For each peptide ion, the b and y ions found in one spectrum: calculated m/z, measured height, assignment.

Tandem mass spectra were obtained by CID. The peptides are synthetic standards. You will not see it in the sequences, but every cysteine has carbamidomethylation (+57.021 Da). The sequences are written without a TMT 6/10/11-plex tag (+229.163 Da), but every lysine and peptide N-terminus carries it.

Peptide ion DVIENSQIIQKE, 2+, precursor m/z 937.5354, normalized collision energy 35
345.197: 43.0 = b1, 444.266: 40.0 = b2, 505.318: 26.0 = y2, 557.350: 39.0 = b3
633.377: 37.0 = y3, 659.364: 1.0 = y9^2, 686.392: 46.0 = b4, 746.461: 57.0 = y4
800.435: 27.0 = b5, 859.545: 36.0 = y5, 864.009: 100.0 = b11^2, 887.467: 17.0 = b6
987.604: 19.0 = y6, 1015.526: 40.0 = b7, 1074.636: 30.0 = y7, 1128.610: 50.0 = b8
1188.679: 47.0 = y8, 1241.694: 37.0 = b9, 1317.721: 40.0 = y9, 1369.752: 17.0 = b10
1430.805: 25.0 = y10, 1529.874: 14.0 = y11

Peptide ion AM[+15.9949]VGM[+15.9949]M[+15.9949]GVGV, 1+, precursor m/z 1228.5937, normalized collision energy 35
448.243: 10.1 = b2, 547.311: 17.7 = b3, 604.333: 7.6 = b4, 682.290: 2.5 = y7
751.368: 13.9 = b5, 781.358: 5.1 = y8, 898.403: 17.7 = b6, 928.394: 12.7 = y9
955.425: 11.4 = b7, 1054.493: 100.0 = b8, 1111.515: 29.1 = b9

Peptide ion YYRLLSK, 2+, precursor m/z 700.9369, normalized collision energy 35
376.276: 100.0 = y1, 393.234: 44.4 = b1, 463.308: 69.4 = y2, 469.787: 11.1 = b5^2
504.824: 41.7 = y6^2, 513.303: 13.9 = b6^2, 556.297: 30.6 = b2, 576.392: 44.4 = y3
689.476: 88.9 = y4, 712.398: 52.8 = b3, 825.482: 16.7 = b4, 845.577: 13.9 = y5
938.566: 36.1 = b5, 1008.640: 44.4 = y6, 1025.598: 33.3 = b6

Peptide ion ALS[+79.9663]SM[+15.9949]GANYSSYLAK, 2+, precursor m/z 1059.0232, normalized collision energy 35
301.207: 13.0 = b1, 376.276: 100.0 = y1, 414.291: 39.0 = b2, 447.313: 57.0 = y2
560.397: 37.0 = y3, 581.290: 4.0 = b3, 587.819: 5.0 = y8^2, 623.337: 2.0 = y9^2
651.848: 5.0 = y10^2, 668.322: 11.0 = b4, 723.460: 35.0 = y4, 725.366: 7.0 = y11^2
768.882: 8.0 = y12^2, 810.492: 48.0 = y5, 815.357: 29.0 = b5, 852.381: 2.0 = y13^2
872.379: 38.0 = b6, 897.524: 58.0 = y6, 908.923: 9.0 = y14^2, 943.416: 41.0 = b7
1060.588: 2.0 = y7, 1174.631: 54.0 = y8, 1220.522: 22.0 = b9, 1245.668: 21.0 = y9
1302.689: 40.0 = y10, 1394.586: 4.0 = b11, 1449.724: 17.0 = y11, 1536.757: 72.0 = y12
1557.649: 4.0 = b12, 1670.733: 12.0 = b13, 1703.755: 11.0 = y13, 1741.771: 23.0 = b14
1816.839: 4.0 = y14

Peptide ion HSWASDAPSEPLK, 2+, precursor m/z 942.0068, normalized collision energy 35
367.229: 10.0 = b1, 376.276: 17.0 = y1, 454.261: 8.0 = b2, 489.360: 3.0 = y2
586.413: 54.0 = y3, 622.340: 7.0 = y10^2, 640.340: 10.0 = b3, 697.831: 4.0 = b11^2
711.378: 13.0 = b4, 715.455: 4.0 = y4, 798.410: 6.0 = b5, 802.487: 6.0 = y5
899.540: 47.0 = y6, 913.437: 100.0 = b6, 970.577: 77.0 = y7, 984.474: 31.0 = b7
1081.526: 1.0 = b8, 1085.604: 7.0 = y8, 1168.558: 3.0 = b9, 1172.636: 13.0 = y9
1243.673: 13.0 = y10, 1297.601: 25.0 = b10, 1429.752: 6.0 = y11, 1507.738: 6.0 = b12
1516.785: 11.0 = y12

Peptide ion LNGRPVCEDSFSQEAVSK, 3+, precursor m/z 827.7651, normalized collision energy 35
335.714: 2.0 = b4^2, 343.254: 3.0 = b1, 376.276: 9.0 = y1, 433.774: 1.0 = b6^2
457.297: 3.0 = b2, 463.308: 35.0 = y2, 514.319: 3.0 = b3, 562.376: 24.0 = y3
578.311: 10.0 = b8^2, 633.413: 32.0 = y4, 635.824: 100.0 = b9^2, 670.420: 6.0 = b4
679.340: 9.0 = b10^2, 752.874: 10.0 = b11^2, 762.456: 20.0 = y5, 796.390: 18.0 = b12^2
860.420: 23.0 = b13^2, 866.541: 1.0 = b6, 890.514: 5.0 = y6, 906.438: 2.0 = y14^2
924.941: 59.0 = b14^2, 960.460: 48.0 = b15^2, 977.547: 10.0 = y7, 984.488: 1.0 = y15^2
1009.994: 29.0 = b16^2, 1012.999: 4.0 = y16^2, 1053.510: 9.0 = b17^2, 1070.021: 11.0 = y17^2
1124.615: 3.0 = y8, 1155.614: 11.0 = b8, 1211.647: 26.0 = y9, 1270.641: 5.0 = b9
1326.674: 2.0 = y10, 1357.673: 1.0 = b10, 1504.742: 2.0 = b11, 1591.774: 1.0 = b12